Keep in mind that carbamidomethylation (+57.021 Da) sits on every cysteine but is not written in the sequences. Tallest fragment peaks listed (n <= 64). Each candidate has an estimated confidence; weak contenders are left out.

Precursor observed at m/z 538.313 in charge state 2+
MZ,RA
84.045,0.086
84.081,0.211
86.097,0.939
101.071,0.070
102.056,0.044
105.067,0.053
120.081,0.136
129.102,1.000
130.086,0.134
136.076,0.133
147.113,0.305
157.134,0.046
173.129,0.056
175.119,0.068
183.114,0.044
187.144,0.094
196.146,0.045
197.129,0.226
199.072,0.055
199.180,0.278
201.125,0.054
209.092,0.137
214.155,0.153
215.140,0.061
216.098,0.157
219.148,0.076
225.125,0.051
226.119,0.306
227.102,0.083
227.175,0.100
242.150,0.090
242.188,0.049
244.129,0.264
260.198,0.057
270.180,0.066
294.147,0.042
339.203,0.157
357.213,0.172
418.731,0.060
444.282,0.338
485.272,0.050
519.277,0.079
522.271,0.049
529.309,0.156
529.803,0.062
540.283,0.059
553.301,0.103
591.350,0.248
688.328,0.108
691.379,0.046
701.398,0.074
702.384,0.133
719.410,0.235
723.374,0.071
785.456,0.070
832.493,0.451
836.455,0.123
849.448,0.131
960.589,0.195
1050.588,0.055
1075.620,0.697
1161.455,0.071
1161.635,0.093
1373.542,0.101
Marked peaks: 147.113 y1, 260.198 y2, 444.282 y4, 591.350 y5, 719.410 y6, 832.493 y7, 960.589 y8, 244.129 b2, 357.213 b3, 485.272 b4, 129.102 y1-18, 130.086 y1-17, 242.188 y2-18, 701.398 y6-18, 702.384 y6-17, 226.119 b2-18, 227.102 b2-17, 339.203 b3-18, 529.309 precursor-18^2, 529.803 precursor-17^2, 1075.620 precursor, 173.129 int SL-28, 183.114 int SL-18, 201.125 int SL, 214.155 int LQ-28, 242.150 int LQ, 84.045 immonium Q-17, 84.081 immonium K-17, 86.097 immonium L/I, 101.071 immonium Q, 120.081 immonium F
ID: DKLQFPSLK - 0.99
Chemical formula: C50H82N12O14
Calculated mass: 1074.6073 Da
Explained intensity: 70%
Cleavages seen: 7 of 8

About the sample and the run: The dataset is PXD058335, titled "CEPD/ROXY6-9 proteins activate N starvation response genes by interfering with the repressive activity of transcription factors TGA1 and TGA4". Sample from Arabidopsis thaliana. Experimental condition: strain: Col-0; material: root; treatment: biotin 150 µM, 1 h; extract: streptavidin pull-down of biotinylated proteins. The peptides result from digestion with trypsin. Instrument of acquisition: Q Exactive HF. Fragment m/z values are singly charged equivalents where a charge could be assigned, and as recorded otherwise.